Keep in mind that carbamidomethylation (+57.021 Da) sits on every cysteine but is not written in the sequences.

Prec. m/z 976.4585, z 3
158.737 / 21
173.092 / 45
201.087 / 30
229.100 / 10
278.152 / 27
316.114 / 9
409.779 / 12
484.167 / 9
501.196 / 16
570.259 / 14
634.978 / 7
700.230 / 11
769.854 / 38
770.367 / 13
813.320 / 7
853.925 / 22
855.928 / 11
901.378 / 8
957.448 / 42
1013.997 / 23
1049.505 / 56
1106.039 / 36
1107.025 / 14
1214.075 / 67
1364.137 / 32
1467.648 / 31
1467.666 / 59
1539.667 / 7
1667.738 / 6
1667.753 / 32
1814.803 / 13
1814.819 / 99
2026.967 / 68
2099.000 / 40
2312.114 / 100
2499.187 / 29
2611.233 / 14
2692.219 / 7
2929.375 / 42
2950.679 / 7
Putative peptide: AEDNADTLALVFEAPNQEKVSDYEMK (prob. 0.99)
Molecular formula: C126H195N31O47S; Calculated monoisotopic mass: 2926.3542 Da; Mass error: -0.2 ppm; Share of listed intensity explained: 73%; Residues whose order the peaks leave open: A1-E2, N4-A5, P15-D22, Y23-E24, M25-K26
Fragment ions:
158.737 / 21 ?
173.092 / 45 a2
201.087 / 30 b2
229.100 / 10 ?
278.152 / 27 y2
316.114 / 9 b3
409.779 / 12 ?
484.167 / 9 b5-NH3
501.196 / 16 b5
570.259 / 14 y4
634.978 / 7 ?
700.230 / 11 b7-NH3
769.854 / 38 y13++
770.367 / 13 ?
813.320 / 7 b8-NH3
853.925 / 22 ?
855.928 / 11 ?
901.378 / 8 b9
957.448 / 42 y16++
1013.997 / 23 y17++
1049.505 / 56 y18++
1106.039 / 36 y19++
1107.025 / 14 ?
1214.075 / 67 y21++
1364.137 / 32 y24++
1467.648 / 31 ?
1467.666 / 59 y12
1539.667 / 7 ?
1667.738 / 6 ?
1667.753 / 32 y14
1814.803 / 13 ?
1814.819 / 99 y15
2026.967 / 68 y17
2099.000 / 40 ?
2312.114 / 100 y20
2499.187 / 29 ?
2611.233 / 14 ?
2692.219 / 7 ?
2929.375 / 42 ?
2950.679 / 7 ?

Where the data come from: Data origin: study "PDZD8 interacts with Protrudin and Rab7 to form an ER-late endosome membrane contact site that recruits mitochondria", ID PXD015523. The biological material was derived from Homo sapiens. The study identifies interaction partners of the ER protein PDZD8 and of Protrudin (ZFYVE27) to characterise an ER–late endosome membrane contact site. Endogenous proteins were immunoprecipitated from crosslinked HCT116 cells with anti-PDZD8 or anti-Protrudin antibodies, or without antibody as control, in three biological replicates each, and analysed by label-free mass spectrometry. The sample: strain: HCT116; material: cells; treatment: DSP crosslinking; extract: immunoprecipitation, on-bead tryptic digest. Proteins were subjected to digestion with trypsin. Spectra from Q Exactive Plus. Fragment m/z values are singly charged equivalents where a charge could be assigned, and as recorded otherwise.